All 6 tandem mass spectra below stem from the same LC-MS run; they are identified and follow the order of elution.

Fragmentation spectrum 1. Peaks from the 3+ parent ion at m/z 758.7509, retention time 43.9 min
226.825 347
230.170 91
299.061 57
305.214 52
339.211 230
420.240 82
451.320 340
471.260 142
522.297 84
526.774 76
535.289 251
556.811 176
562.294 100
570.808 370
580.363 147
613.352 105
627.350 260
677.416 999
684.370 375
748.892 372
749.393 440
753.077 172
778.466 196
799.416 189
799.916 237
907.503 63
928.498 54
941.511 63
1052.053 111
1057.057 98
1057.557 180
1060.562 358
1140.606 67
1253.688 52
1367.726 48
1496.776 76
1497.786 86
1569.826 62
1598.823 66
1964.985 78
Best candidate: [+304.2071]-DRHVEQALNETPEK[+304.2071] (99%)
Mods: a TMTpro tag on the N-terminus and a TMTpro tag on K14
Molecular formula: C85[13C]14H162N24[15N]4O32
Interpreted peaks:
677.416: y3
749.393: b10^2+ isotope
684.370: b9^2+
748.892: b10^2+
570.808: b7^2+
451.320: y1
627.350: b8^2+
535.289: b6^2+
799.916: b11^2+ isotope
339.211: y3^2+
778.466: y4
799.416: b11^2+
753.077: parent-NH3^3+
580.363: y2
471.260: b5^2+
562.294: b7-NH3^2+
1497.786: b10 isotope
420.240: b1
1496.776: b10
526.774: b6-NH3^2+
1140.606: b7
941.511: b5
907.503: y5
305.214: whole tag
1253.688: b8
1367.726: b9

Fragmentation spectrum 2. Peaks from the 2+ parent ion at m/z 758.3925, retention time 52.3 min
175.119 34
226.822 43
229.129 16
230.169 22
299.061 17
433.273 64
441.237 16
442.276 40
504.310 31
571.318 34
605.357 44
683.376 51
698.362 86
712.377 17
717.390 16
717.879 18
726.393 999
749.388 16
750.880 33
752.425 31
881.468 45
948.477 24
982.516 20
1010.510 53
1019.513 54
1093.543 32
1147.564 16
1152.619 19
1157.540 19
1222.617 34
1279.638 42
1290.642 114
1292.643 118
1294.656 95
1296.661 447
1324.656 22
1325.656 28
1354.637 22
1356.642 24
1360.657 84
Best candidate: [+304.2071]-QATFEEM[+15.9949]IAR (90%)
Mods: a TMTpro tag on the N-terminus and oxidation on M7
Molecular formula: C59[13C]7H107N15[15N]2O21S
Interpreted peaks:
726.393: parent-CH4SO^2+
433.273: b1
1019.513: y9-CH4SO
1010.510: b6
881.468: b5
605.357: b3
442.276: y4-CH4SO
175.119: y1
571.318: y5-CH4SO
1093.543: b7-CH4SO
504.310: b2
752.425: b4
948.477: y8-CH4SO
982.516: a6
1157.540: b7
229.129: y2-NH3
749.388: parent-H2O^2+

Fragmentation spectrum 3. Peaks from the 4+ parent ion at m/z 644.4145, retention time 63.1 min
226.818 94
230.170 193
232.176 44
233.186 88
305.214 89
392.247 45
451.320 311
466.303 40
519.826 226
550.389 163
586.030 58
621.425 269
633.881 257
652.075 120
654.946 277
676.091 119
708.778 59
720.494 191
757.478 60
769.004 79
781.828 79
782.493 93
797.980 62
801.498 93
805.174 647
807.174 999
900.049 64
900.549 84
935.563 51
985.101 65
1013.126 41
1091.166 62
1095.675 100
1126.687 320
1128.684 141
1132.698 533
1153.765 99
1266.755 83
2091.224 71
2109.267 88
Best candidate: [+304.2071]-SVK[+304.2071]DLDGK[+304.2071]VVAVK[+304.2071] (99%)
Mods: a TMTpro tag on the N-terminus, a TMTpro tag on K3, a TMTpro tag on K8 and a TMTpro tag on K13
Molecular formula: C92[13C]28H208N20[15N]8O31
Interpreted peaks:
451.320: y1
654.946: y7^2+
621.425: y3
633.881: b6^2+
519.826: b4^2+
720.494: y4
550.389: y2
652.075: b10^3+
305.214: whole tag
1266.755: b6
769.004: y9^2+
708.778: b12^3+
586.030: b8^3+
392.247: b1
1013.126: b11^2+

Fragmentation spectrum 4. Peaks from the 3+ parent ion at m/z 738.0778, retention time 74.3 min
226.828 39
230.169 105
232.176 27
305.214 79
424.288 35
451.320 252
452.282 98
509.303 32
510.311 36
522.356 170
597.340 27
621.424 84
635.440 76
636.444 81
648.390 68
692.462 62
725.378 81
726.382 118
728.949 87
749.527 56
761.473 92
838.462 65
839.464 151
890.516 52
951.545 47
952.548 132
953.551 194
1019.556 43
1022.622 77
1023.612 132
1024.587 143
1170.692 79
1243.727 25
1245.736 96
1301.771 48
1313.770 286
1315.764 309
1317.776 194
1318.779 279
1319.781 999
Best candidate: [+304.2071]-TEIIEESEGEVAGIK[+304.2071] (99%)
Mods: a TMTpro tag on the N-terminus and a TMTpro tag on K15
Molecular formula: C84[13C]14H164N18[15N]4O34
Interpreted peaks:
451.320: y1
839.464: y13^2+
726.382: y11^2+
761.473: b4
621.424: y3
305.214: whole tag
648.390: b3
692.462: y4
890.516: b5
1019.556: b6
597.340: y9^2+
Probable second peptide in the scan: [+304.2071]-FGSELLAK[+304.2071] [z=2] - b2 509.303, y2 522.356, y3 635.440, b4 725.378, b5 838.462, b6 951.545

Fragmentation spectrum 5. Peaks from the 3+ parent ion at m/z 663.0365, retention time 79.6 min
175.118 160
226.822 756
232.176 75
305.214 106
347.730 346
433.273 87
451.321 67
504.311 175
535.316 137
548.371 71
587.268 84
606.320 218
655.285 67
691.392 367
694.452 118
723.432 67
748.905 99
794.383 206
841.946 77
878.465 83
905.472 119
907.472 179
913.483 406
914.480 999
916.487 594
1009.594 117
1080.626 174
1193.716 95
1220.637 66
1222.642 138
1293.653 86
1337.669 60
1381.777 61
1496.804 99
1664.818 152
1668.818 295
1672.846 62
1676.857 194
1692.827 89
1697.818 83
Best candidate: [+304.2071]-WDGMLASLDSK[+304.2071]R (99%)
Mods: a TMTpro tag on the N-terminus and a TMTpro tag on K11
Molecular formula: C75[13C]14H145N19[15N]4O25S
Interpreted peaks:
691.392: y10^2+
347.730: y3^2+
606.320: b2
794.383: b4
907.472: b5
1080.626: y7
175.118: y1
694.452: y3
1009.594: y6
305.214: whole tag
748.905: y11^2+
1496.804: y11
1193.716: y8
1293.653: b9
1381.777: y10

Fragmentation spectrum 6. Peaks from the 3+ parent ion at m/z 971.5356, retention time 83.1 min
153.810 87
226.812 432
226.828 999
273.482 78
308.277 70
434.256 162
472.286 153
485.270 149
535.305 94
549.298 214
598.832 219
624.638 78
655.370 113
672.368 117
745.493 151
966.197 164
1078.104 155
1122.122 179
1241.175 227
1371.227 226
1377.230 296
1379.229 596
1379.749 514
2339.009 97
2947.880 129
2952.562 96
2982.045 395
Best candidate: [+304.2071]-ETHSPLQVIFQGSLLESGGRPVTR (90%)
Mods: a TMTpro tag on the N-terminus
Molecular formula: C122[13C]7H211N35[15N]2O39
Interpreted peaks:
598.832: b8^2+
549.298: b7^2+
434.256: b1
472.286: y4
485.270: b6^2+
672.368: b3
655.370: b9^2+
535.305: b2

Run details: Peptides were produced with trypsin as the protease. The mass spectrometer was Orbitrap Fusion Lumos.